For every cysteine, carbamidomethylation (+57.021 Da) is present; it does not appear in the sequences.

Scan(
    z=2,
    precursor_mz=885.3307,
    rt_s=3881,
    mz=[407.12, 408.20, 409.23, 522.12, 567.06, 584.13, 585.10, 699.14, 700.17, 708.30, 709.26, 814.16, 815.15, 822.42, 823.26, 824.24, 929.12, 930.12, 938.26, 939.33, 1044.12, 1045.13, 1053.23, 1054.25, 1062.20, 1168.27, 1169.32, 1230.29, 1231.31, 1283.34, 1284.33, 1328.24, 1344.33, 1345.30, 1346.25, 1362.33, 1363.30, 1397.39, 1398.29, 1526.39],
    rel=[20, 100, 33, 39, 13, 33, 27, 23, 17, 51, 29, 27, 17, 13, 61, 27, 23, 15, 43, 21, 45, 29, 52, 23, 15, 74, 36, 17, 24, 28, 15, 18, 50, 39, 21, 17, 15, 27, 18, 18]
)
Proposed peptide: QDENDDDDDWNPCK(+4.03) (99%)
Explained intensity: 84%
Source protein: Importin subunit beta-1 (KPNB1, Q14974)
Protein's organism: Homo sapiens
Precursor neutral mass: 1768.647 Da
Order taken from the database: Q1-D2, P12-K14
Annotation: 408.20 y3, 1168.27 y9, 823.26 y6, 1053.23 y8, 708.30 y5, 1344.33 b11-18, 1044.12 b9-18, 938.26 y7, 1345.30 b11-18 M+1, 522.12 y4, 1169.32 y9 M+1, 409.23 y3 M+1, 584.13 b5-18, 709.26 y5 M+1, 1283.34 y10, 814.16 b7-18, 824.24 y6 M+1, 1397.39 y11, 1231.31 b10-17, 929.12 b8-18, 1054.25 y8 M+1, 699.14 b6-18, 939.33 y7 M+1, 1398.29 y11 M+1, 1526.39 y12, 1230.29 b10-18, 1362.33 b11, 1284.33 y10 M+1, 1062.20 b9, 1363.30 b11 M+1

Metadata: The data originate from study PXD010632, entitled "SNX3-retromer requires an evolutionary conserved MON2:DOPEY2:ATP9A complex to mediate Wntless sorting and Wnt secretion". The material is from Homo sapiens. Sample conditions: strain: RPE-1; material: cell lysate; extract: GFP nanotrap immunoprecipitation; silac channels: GFP (light), GFP-SNX3 (medium), GFP-SNX12 (heavy). Proteins were subjected to digestion with trypsin. Instrument = LTQ Orbitrap Velos; fragmentation = CID. Fragment m/z values are accurate only to about 0.5.